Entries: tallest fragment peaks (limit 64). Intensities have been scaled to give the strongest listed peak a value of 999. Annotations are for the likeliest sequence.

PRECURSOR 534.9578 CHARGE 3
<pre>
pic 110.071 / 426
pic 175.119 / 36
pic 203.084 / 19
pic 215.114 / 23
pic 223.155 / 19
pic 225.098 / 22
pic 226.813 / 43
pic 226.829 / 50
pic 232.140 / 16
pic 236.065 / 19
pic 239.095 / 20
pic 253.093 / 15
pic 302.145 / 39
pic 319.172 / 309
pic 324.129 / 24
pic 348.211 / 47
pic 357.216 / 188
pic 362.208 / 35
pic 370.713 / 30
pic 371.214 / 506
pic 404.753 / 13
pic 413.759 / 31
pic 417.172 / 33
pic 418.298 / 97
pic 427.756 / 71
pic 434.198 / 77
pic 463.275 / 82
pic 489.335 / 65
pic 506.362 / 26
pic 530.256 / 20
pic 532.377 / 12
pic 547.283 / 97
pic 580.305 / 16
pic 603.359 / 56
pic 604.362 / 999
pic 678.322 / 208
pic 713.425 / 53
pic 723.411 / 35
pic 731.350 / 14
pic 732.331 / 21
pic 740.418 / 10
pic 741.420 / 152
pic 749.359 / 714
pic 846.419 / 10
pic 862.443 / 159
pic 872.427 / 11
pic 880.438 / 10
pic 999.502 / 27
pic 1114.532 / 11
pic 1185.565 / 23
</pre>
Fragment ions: y1 at 175.119; y2 at 232.140; y3 at 319.172; y4 at 434.198; y5 at 547.283; y6 at 678.322; y7 at 749.359; y8 at 862.443; y9 at 999.502; y10 at 1114.532; y11 at 1185.565; b1 at 418.298; b2 at 489.335; b3 at 604.362; b4 at 741.420; b4^2 at 371.214; b5^2 at 427.756; b6^2 at 463.275; y2-17 at 215.114; y3-17 at 302.145; y4-17 at 417.172; y5-17 at 530.256; y7-18 at 731.350; y7-17 at 732.331; b4-18 at 723.411; b4-18^2 at 362.208; a4 at 713.425; internal AM at 203.084; internal DH-28 at 225.098; internal DH at 253.093; internal ADH at 324.129; H immonium at 110.071
Leading candidate: [+304.2071]-IADHIAMLDSGR, probability 0.99
PTMs: a TMTpro tag on the N-terminus
Calculated monoisotopic mass: 1601.8520 Da
Intensity explained: 88%
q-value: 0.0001
From protein: ABC-type organic solvent transport system ATP-binding protein (Bd3121, Q6MIN2)
Protein's organism: Bdellovibrio bacteriovorus
Residues the ladder does not order: none

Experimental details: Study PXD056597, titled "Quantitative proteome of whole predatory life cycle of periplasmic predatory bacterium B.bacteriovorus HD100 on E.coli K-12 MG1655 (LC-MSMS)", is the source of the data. Taxon: Bdellovibrio bacteriovorus HD100. The proteins underwent trypsin digestion. Instrument = Orbitrap Fusion Lumos.